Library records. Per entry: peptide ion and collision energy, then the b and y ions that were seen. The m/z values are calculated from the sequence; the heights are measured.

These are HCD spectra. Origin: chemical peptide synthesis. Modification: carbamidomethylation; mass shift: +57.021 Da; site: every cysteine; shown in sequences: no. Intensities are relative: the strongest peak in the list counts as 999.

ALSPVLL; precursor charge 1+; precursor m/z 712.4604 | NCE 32
185.128	210	b(2)
245.186	440	y(2)
272.160	240	b(3)
369.213	90	b(4)
441.307	999	y(4)
468.282	490	b(5)
528.339	200	y(5)
581.366	150	b(6)

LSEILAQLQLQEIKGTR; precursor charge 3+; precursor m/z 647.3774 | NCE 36
175.119	163	y(1)
201.123	357	b(2)
276.167	41	y(2)
330.166	836	b(3)
333.188	550	y(3)
443.250	235	b(4)
461.283	428	y(4)
472.780	112	y(8)²⁺
536.809	112	y(9)²⁺
556.334	41	b(5)
574.367	408	y(5)
593.351	275	y(10)²⁺
627.371	10	b(6)
657.380	133	y(11)²⁺
692.899	296	y(12)²⁺
703.410	500	y(6)
749.441	163	y(13)²⁺
755.430	20	b(7)
805.983	31	y(14)²⁺
831.468	826	y(7)
870.504	20	y(15)²⁺
914.020	41	y(16)²⁺
944.552	999	y(8)
1072.611	846	y(9)
1185.695	622	y(10)
1313.754	194	y(11)
1384.791	184	y(12)

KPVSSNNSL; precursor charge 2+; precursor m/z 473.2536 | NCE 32
132.102	853	y(1)
219.134	670	y(2)
226.155	207	b(2)
325.223	609	b(3)
364.190	219	b(7)²⁺
412.255	195	b(4)
499.287	280	b(5)
613.330	853	b(6)
727.373	999	b(7)
814.405	524	b(8)

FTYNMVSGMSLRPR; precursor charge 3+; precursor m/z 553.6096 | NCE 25
249.123	160	b(2)
408.729	30	y(7)²⁺
452.245	150	y(8)²⁺
501.779	290	y(9)²⁺
526.230	20	b(4)
567.300	250	y(10)²⁺
624.321	440	y(11)²⁺
657.270	10	b(5)
705.853	999	y(12)²⁺
756.377	270	y(13)²⁺

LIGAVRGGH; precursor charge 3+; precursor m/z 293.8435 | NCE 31
156.077	679	y(1)
213.098	70	y(2)
213.614	20	y(4)²⁺
227.175	30	b(2)
263.148	120	y(5)²⁺
270.120	220	y(3)
298.667	340	y(6)²⁺
327.178	899	y(7)²⁺
383.720	50	y(8)²⁺
426.221	180	y(4)
525.289	350	y(5)
596.326	170	y(6)
653.348	999	y(7)

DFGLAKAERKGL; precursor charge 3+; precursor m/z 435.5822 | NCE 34
132.102	30	y(1)
263.103	80	b(2)
317.218	20	y(3)
320.124	50	b(3)
337.203	20	y(6)²⁺
401.251	210	y(7)²⁺
436.769	380	y(8)²⁺
473.319	60	y(4)
493.311	110	y(9)²⁺
521.822	999	y(10)²⁺
595.356	50	y(11)²⁺
602.362	110	y(5)
673.399	430	y(6)
801.494	140	y(7)
872.531	120	y(8)

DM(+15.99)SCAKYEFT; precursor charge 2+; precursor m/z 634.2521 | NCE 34
120.066	999	y(1)
263.070	949	b(2)
267.134	789	y(2)
350.102	220	b(3)
355.136	20	b(6)²⁺
396.177	20	y(3)
436.667	20	b(7)²⁺
501.189	50	b(8)²⁺
510.132	100	b(4)
559.240	20	y(4)
581.169	210	b(5)
687.335	140	y(5)
709.264	80	b(6)
758.372	120	y(6)
872.328	190	b(7)
918.403	70	y(7)
1001.370	400	b(8)
1005.435	150	y(8)
1148.439	30	b(9)

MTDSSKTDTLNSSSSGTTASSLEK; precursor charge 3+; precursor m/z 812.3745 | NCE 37
147.113	489	y(1)
233.095	723	b(2)
276.155	404	y(2)
348.122	170	b(3)
389.239	468	y(3)
435.154	191	b(4)
476.271	723	y(4)
484.205	85	b(9)²⁺
522.186	106	b(5)
563.304	850	y(5)
597.769	106	b(11)²⁺
634.341	808	y(6)
735.388	786	y(7)
751.329	170	b(7)
836.436	468	y(8)
866.356	425	b(8)
893.457	999	y(9)
967.404	340	b(9)
980.490	808	y(10)
1067.521	701	y(11)
1080.488	404	b(10)
1154.554	489	y(12)
1194.531	106	b(11)
1241.586	255	y(13)

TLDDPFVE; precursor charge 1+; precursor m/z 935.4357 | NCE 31
148.060	30	y(1)
215.139	370	b(2)
247.129	260	y(2)
330.166	150	b(3)
394.197	100	y(3)
445.193	430	b(4)
491.250	999	y(4)
542.246	250	b(5)
606.277	60	y(5)
689.314	529	b(6)
788.383	330	b(7)

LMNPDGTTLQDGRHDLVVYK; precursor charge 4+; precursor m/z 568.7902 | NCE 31
147.113	343	y(1)
245.132	552	b(2)
310.176	686	y(2)
359.175	209	b(3)
409.245	283	y(3)
481.597	45	y(12)³⁺
508.313	89	y(4)
515.279	45	y(13)³⁺
543.806	492	y(9)²⁺
567.969	15	y(15)³⁺
601.320	373	y(10)²⁺
621.397	134	y(5)
638.662	835	y(17)³⁺
665.349	999	y(11)²⁺
676.676	89	y(18)³⁺
721.891	403	y(12)²⁺
729.324	15	b(7)
736.424	15	y(6)
772.415	432	y(13)²⁺
822.939	119	y(14)²⁺
830.371	60	b(8)
851.450	641	y(15)²⁺
908.963	492	y(16)²⁺
957.489	253	y(17)²⁺
1086.605	30	y(9)

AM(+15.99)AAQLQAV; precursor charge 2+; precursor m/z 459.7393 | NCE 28
118.086	500	y(1)
189.123	759	y(2)
219.080	170	b(2)
290.117	270	b(3)
317.182	50	y(3)
361.154	260	b(4)
489.213	999	b(5)
602.297	460	b(6)
730.355	220	b(7)
801.392	100	b(8)